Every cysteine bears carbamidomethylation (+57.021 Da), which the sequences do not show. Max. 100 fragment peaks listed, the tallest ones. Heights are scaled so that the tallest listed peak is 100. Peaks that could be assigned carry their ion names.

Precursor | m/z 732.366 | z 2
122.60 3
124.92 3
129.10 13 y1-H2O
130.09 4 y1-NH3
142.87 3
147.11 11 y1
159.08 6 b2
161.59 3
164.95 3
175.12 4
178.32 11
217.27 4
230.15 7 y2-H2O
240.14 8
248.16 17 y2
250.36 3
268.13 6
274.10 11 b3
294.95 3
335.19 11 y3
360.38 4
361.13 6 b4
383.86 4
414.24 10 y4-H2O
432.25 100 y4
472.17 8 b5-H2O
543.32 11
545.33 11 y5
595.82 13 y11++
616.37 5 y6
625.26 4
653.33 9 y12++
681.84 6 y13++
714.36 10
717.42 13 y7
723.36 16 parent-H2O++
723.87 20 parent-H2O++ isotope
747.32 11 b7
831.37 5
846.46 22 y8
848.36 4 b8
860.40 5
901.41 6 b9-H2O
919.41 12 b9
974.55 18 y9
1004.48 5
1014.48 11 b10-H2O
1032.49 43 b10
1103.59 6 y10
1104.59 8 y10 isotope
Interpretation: TGN(+0.98)SEKETALPSTK, very strong
Molecular formula: C60H102N16O26; Share of listed intensity explained: 81%; Cleavages seen: 13 of 13; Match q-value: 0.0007; Taxon: Homo sapiens; Neutral mass: 1462.717 Da

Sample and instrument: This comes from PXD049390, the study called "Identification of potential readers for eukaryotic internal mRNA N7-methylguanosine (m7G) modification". Sample origin: Homo sapiens. Conditions of this sample: strain: HepG2; material: cell lysate; extract: biotinylated RNA probe streptavidin pull-down; fraction: gel band 04. Proteolysis was carried out with trypsin. Acquired on Orbitrap Fusion Lumos.